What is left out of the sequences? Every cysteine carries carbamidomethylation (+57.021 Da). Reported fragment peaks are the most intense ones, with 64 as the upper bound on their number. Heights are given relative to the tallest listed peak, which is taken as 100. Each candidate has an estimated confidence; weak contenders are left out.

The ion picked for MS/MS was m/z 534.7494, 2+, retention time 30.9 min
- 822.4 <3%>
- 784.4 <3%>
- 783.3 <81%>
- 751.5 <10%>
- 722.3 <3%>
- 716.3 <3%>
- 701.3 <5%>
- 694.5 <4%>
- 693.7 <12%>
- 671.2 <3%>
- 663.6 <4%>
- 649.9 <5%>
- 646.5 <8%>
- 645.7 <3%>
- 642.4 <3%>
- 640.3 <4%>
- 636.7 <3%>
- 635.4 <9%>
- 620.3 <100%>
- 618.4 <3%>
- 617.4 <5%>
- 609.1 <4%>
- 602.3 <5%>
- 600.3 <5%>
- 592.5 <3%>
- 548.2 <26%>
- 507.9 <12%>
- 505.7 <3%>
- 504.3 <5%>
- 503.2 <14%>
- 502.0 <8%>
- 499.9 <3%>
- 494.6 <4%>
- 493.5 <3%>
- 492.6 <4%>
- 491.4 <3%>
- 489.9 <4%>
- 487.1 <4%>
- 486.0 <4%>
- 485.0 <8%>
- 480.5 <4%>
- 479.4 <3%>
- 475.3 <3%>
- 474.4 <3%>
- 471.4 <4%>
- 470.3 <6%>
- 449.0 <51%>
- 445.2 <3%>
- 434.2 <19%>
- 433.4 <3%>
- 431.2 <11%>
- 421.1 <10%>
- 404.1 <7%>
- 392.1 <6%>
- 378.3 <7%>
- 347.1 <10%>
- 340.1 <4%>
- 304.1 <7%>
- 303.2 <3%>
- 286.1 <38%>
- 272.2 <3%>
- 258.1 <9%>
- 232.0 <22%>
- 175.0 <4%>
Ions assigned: 175.0: y1, 232.0: y2, 258.1: a3, 286.1: b3, 347.1: y3, 421.1: a4, 431.2: b4-H2O, 434.2: y4, 449.0: b4 or y8^2, 503.2: y5-H2O, 548.2: b5, 602.3: y6-H2O, 620.3: y6, 635.4: b6, 722.3: b7, 783.3: y7, 784.4: y7+i
Ranking:
1. DGLYVSSN[+0.9840]GR - 99%
Mods: deamidation on N8
Calculated mass: 1067.4884 Da
Precursor error: -3.8 ppm
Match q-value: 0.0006
Protein: Centrosomal protein of 170 kDa protein B (Cep170b, Q80U49)
Residues: 824-833
Species: Mus musculus
Measured neutral mass: 1067.484 Da
Stretches of unproven order: D1-L3

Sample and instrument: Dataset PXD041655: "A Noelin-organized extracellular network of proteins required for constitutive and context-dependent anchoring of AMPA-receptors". The study's record names Mus musculus and Rattus norvegicus. Sample conditions: method: Orbitrap Elite, nanoLC-MS/MS, CID top-10, positive; genotype: wild type; treatment: affinity purification with anti-GluA1-4 antibody mix. For digestion, trypsin was used. Fragmentation = CID. The fragment scans are low resolution (about ±0.5 m/z).